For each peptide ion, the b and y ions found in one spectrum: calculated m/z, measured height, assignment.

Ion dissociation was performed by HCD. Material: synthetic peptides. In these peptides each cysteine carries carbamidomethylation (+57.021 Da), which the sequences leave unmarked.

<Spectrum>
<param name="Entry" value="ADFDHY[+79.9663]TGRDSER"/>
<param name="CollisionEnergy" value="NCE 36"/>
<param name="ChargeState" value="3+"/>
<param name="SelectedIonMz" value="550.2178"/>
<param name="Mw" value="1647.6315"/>
<masses>175.119 187.071 304.162 331.664 334.140 391.194 410.699 506.221 532.214 600.743 658.257 731.791 789.304 820.391 1063.420</masses>
<heights>42 23 3 2 3 35 26 17 66 100 52 29 10 9 4</heights>
<ann>"y1" "b2" "y2" "y5^2" "b3" "y3" "y7^2" "y4" "y8^2" "y9^2" "y10^2" "y11^2" "y12^2" "y7" "y8"</ann>
</Spectrum>

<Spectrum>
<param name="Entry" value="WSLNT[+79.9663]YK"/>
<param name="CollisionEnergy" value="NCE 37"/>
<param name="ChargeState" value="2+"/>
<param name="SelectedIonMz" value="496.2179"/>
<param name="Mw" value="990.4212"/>
<masses>147.113 274.119 310.176 605.233 718.317 805.349</masses>
<heights>100 18 93 12 20 51</heights>
<ann>"y1" "b2" "y2" "y4" "y5" "y6"</ann>
</Spectrum>

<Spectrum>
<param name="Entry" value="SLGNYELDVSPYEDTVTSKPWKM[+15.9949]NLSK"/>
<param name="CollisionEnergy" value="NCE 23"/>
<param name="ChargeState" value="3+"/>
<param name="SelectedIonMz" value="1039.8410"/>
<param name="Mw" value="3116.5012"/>
<masses>201.123 372.188 535.251 664.294 892.405 991.473 1019.534 1020.509 1064.025 1113.559 1171.073 1227.615 1292.136 1373.668 1459.200</masses>
<heights>12 12 19 12 6 12 12 56 100 38 56 62 50 19 12</heights>
<ann>"b2" "b4" "b5" "b6" "b8" "b9" "y8" "y17^2" "y18^2" "y19^2" "y20^2" "y21^2" "y22^2" "y23^2" "y25^2"</ann>
</Spectrum>

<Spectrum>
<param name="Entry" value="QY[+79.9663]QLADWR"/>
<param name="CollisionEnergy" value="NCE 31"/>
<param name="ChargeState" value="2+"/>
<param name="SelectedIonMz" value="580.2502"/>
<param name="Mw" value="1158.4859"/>
<masses>175.119 361.198 372.096 476.225 500.154 547.262 613.238 660.346 788.405 1031.435</masses>
<heights>11 100 19 20 5 31 1 19 12 4</heights>
<ann>"y1" "y2" "b2" "y3" "b3" "y4" "b4" "y5" "y6" "y7"</ann>
</Spectrum>

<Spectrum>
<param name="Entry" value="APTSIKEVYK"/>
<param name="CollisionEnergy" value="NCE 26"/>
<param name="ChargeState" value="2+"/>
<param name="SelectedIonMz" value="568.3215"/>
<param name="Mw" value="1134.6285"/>
<masses>147.113 169.097 270.145 310.176 357.177 409.245 433.753 470.261 484.277 532.803 538.287 598.356 666.382 727.398 779.466 826.467 866.498 967.546 989.530 1064.599</masses>
<heights>15 14 7 11 4 6 3 4 23 100 8 3 16 6 8 12 23 38 16 3</heights>
<ann>"y1" "b2" "b3" "y2" "b4" "y3" "y7^2" "b5" "y8^2" "y9^2" "y4" "b6" "y5" "b7" "y6" "b8" "y7" "y8" "b9" "y9"</ann>
</Spectrum>

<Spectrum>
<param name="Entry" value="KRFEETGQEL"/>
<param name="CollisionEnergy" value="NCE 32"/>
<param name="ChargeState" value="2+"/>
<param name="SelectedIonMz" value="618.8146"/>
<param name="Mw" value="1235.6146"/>
<masses>132.102 261.145 285.203 345.682 389.203 396.206 424.717 432.272 488.746 547.272 553.267 561.314 690.357 791.405 848.426 976.485 1105.527 1108.527</masses>
<heights>29 11 10 2 3 6 16 3 57 2 57 25 50 32 58 100 28 5</heights>
<ann>"y1" "y2" "b2" "b5^2" "y3" "b6^2" "b7^2" "b3" "b8^2" "y5" "b9^2" "b4" "b5" "b6" "b7" "b8" "b9" "y9"</ann>
</Spectrum>

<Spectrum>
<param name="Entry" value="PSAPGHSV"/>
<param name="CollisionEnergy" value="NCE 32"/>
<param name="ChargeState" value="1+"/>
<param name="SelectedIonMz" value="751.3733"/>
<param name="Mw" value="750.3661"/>
<masses>185.092 205.118 256.129 342.177 399.199 410.203 496.251 547.262 567.289 634.294 654.321</masses>
<heights>2 2 4 20 5 3 100 21 21 7 4</heights>
<ann>"b2" "y2" "b3" "y3" "y4" "b5" "y5" "b6" "y6" "b7" "y7"</ann>
</Spectrum>

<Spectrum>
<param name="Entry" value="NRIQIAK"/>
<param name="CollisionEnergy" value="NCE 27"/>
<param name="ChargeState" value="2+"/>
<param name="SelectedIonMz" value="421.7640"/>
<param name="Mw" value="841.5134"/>
<masses>147.113 218.150 256.651 271.151 313.193 331.234 384.235 459.293 512.294 572.377 625.378 696.415</masses>
<heights>71 51 38 5 8 10 9 4 70 4 92 100</heights>
<ann>"y1" "y2" "b4^2" "b2" "b5^2" "y3" "b3" "y4" "b4" "y5" "b5" "b6"</ann>
</Spectrum>

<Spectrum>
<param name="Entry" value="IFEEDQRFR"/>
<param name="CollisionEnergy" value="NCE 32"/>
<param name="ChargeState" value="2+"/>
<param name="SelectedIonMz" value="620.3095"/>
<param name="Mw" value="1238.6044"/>
<masses>175.119 261.160 303.677 322.187 361.191 425.712 490.233 563.767 606.347</masses>
<heights>25 25 100 8 17 33 8 42 25</heights>
<ann>"y1" "b2" "y4^2" "y2" "y5^2" "y6^2" "y7^2" "y8^2" "y4"</ann>
</Spectrum>

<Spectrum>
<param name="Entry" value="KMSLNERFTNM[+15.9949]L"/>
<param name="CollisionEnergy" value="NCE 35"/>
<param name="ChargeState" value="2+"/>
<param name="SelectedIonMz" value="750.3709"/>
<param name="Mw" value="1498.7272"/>
<masses>132.102 260.143 279.137 347.175 393.180 430.226 460.259 554.284 574.302 611.306 684.824 703.344 797.397 859.445 926.440 1006.514 1040.483 1107.562 1153.567 1221.604 1240.599 1371.640</masses>
<heights>11 72 44 28 11 6 11 17 11 61 17 17 22 17 22 11 61 17 28 28 100 39</heights>
<ann>"y1" "b2" "y2" "b3" "y3" "b7^2" "b4" "b9^2" "b5" "b10^2" "b11^2" "b6" "y6" "b7" "y7" "b8" "y8" "b9" "y9" "b10" "y10" "y11"</ann>
</Spectrum>

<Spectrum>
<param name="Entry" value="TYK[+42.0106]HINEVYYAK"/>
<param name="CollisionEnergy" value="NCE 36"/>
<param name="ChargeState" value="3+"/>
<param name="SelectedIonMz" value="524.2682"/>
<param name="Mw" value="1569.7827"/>
<masses>147.113 218.150 265.118 272.642 381.213 400.208 435.224 464.730 500.261 544.277 568.790 572.283 643.345 653.843 685.367 735.375 772.388 799.410 886.430 928.452 999.515 1027.521 1136.573 1190.584</masses>
<heights>67 90 13 6 71 11 17 21 5 100 38 26 35 43 16 17 19 12 44 27 37 21 25 4</heights>
<ann>"y1" "y2" "b2" "y4^2" "y3" "b6^2" "b3" "b7^2" "y8^2" "y4" "y9^2" "b4" "y5" "y10^2" "b5" "y11^2" "y6" "b6" "y7" "b7" "y8" "b8" "y9" "b9"</ann>
</Spectrum>

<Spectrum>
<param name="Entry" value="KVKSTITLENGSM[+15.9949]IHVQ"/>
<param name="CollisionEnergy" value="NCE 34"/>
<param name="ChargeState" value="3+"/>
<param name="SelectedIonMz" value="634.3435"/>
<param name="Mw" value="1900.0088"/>
<masses>147.076 228.171 246.145 356.266 383.204 436.284 496.288 643.323 657.429 730.355 758.477 787.377 837.430 871.561 901.420 1030.462</masses>
<heights>100 11 14 7 49 6 11 13 13 8 24 27 13 11 24 10</heights>
<ann>"y1" "b2" "y2" "b3" "y3" "b8^2" "y4" "y5" "b6" "y6" "b7" "y7" "y15^2" "b8" "y8" "y9"</ann>
</Spectrum>